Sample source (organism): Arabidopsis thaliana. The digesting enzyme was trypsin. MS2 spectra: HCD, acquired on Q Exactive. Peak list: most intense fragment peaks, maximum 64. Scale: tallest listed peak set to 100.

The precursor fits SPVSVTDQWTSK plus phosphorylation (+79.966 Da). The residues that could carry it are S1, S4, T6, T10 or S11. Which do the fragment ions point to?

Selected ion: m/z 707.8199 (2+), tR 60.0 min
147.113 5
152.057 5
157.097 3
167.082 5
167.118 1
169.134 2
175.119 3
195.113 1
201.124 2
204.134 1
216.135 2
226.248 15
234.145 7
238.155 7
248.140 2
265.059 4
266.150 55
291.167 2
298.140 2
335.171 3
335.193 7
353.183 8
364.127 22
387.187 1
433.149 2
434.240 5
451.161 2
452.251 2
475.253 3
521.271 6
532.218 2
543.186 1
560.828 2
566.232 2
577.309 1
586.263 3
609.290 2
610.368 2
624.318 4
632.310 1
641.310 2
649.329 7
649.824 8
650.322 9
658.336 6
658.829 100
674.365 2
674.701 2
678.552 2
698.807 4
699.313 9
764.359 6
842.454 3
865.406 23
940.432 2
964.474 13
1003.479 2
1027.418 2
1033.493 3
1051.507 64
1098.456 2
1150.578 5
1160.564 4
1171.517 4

The modification sits at S1, so the peptide is S(+79.97)PVSVTDQWTSK. Localization to S1 is in line with b3 at 364.127, y9 at 1051.507 and y10 at 1150.578; localization to S4 is not. Placement on S1 fits b3 at 364.127, y7 at 865.406 and y9 at 1051.507; placement on T6 does not. Ion evidence (b3 at 364.127, y7 at 865.406 and y9 at 1051.507) fits S1, not T10.

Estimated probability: 0.99
Explained peaks:
147.11  y1
167.08  b2-H3PO4
201.12  internal VT
216.14  y2-H2O
234.15  y2
265.06  b2
266.15  b3-H3PO4
335.19  y3
353.18  b4-H3PO4
364.13  b3
433.15  b4-H2O
451.16  b4
452.25  b5-H3PO4
521.27  y4
532.22  b5-H2O
624.32  y11^2+
632.31  y5-NH3
649.33  y5
658.83  p-H3PO4^2+
698.81  p-H2O^2+
764.36  y6
865.41  y7
964.47  y8
1033.49  y9-H2O
1051.51  y9
1150.58  y10